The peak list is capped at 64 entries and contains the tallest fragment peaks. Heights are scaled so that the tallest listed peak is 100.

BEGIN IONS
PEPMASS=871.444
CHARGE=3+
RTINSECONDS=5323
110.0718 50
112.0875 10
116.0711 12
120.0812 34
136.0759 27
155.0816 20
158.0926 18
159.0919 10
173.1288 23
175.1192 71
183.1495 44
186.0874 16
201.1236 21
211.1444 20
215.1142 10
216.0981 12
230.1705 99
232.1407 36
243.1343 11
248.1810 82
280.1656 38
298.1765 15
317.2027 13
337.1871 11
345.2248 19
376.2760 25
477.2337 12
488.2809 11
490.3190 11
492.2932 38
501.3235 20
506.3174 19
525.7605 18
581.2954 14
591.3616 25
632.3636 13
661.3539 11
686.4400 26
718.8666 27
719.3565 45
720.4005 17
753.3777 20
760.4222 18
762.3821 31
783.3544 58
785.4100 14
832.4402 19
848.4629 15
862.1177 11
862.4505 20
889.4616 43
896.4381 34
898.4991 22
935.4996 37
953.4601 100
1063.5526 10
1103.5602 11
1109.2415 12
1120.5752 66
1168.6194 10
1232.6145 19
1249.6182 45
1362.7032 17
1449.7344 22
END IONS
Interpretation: [TMT6plex]-FGM[Oxidation]SDLGPLSLEGQSQEVFLGR
Conf.: 99%
Formula: C112[13C]4H183N28[15N]O37S
Cleavages seen: 17 of 21
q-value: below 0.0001
Protein: ATP-dependent zinc metalloprotease FtsH (ftsH, Q31PP7)
Position in protein: 528-549
Organism: Synechococcus elongatus
Fragment matches: 953.4601 [b7], 230.1705 [whole tag], 175.1192 [y1], 1120.5752 [y10], 783.3544 [b5], 719.3565 [b5-CH4SO], 1249.6182 [y11], 183.1495 [internal-PL-CO], 889.4616 [b7-CH4SO], 492.2932 [y4], 280.1656 [internal-PLS-H2O], 935.4996 [y8], 232.1407 [y2], 120.0812 [Imm-F], 896.4381 [b6], 591.3616 [y5], 173.1288 [internal-LS-CO], 1449.7344 [y13], 201.1236 [internal-LS], 155.0816 [internal-GP], 211.1444 [internal-PL], 832.4402 [b6-CH4SO], 345.2248 [y3], 1232.6145 [b10-H2O], 158.0926 [y1-NH3], 720.4005 [y6], 1362.7032 [y12], 186.0874 [internal-GQ], 848.4629 [y7], 298.1765 [internal-PLS], 581.2954 [b3], 216.0981 [internal-QS], 243.1343 [internal-LE], 112.0875 [Imm-R-NH3], 215.1142 [y2-NH3], 1063.5526 [y9]

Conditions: The origin of the sample is Synechococcus elongatus PCC 7942 = FACHB-805. The sample: strain: PCC 7942; method: TMT labelling, nanoLC-MS/MS Q Exactive HF-X, HCD DDA; mixed conditions: uninduced, 2 h induced, 4 h induced degron system (3 replicates each). Digested with trypsin.